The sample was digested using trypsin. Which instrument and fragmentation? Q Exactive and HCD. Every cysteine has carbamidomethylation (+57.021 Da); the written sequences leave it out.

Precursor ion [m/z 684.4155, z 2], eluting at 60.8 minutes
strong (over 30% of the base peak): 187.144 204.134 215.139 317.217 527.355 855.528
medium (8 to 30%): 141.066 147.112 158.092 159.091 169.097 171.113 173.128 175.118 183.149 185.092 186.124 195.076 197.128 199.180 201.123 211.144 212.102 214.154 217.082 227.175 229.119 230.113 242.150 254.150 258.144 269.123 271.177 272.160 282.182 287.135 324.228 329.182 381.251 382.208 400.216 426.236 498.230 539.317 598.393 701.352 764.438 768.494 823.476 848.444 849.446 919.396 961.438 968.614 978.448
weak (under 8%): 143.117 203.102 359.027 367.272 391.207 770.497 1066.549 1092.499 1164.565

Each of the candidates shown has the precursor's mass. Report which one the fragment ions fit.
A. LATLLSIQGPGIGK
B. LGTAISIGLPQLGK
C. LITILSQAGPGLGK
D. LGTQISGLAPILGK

D, which is LGTQISGLAPILGK. Matched b and y ions: 3 for A, 5 for B, 4 for C and 11 for D.

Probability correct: 0.99
Assignments:
147.112,y1
204.134,y2
317.217,y3
527.355,y5
598.393,y6
768.494,y8
855.528,y9
968.614,y10
171.113,b2
272.160,b3
400.216,b4
186.124,y2-H2O
254.150,b3-H2O
382.208,b4-H2O
143.117,a2
242.150,internal GLA
258.144,internal ISG
269.123,internal GTQ-H2O
282.182,internal LAP
287.135,internal GTQ
324.228,internal PIL
329.182,internal QIS
381.251,internal PILG